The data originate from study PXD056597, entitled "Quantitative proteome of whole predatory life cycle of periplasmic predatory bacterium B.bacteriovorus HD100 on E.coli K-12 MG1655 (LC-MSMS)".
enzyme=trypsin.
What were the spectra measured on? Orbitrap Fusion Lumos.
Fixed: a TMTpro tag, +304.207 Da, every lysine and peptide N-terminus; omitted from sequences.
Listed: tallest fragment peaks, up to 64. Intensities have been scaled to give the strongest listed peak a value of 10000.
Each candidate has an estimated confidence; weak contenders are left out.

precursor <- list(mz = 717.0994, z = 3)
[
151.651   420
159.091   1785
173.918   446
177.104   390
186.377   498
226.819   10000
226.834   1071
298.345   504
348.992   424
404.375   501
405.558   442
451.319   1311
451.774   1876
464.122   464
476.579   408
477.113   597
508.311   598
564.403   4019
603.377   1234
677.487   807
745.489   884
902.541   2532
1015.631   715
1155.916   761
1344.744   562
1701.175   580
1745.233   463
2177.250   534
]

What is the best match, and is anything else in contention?
1. GIAGIWLEEAQILK (prob. 99%)

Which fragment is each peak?
159.09  Imm-W
451.32  y1
564.40  y2
603.38  b4
677.49  y3
902.54  b6
1015.63  b7
1344.74  b10

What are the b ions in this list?
b4, b6, b7 and b10.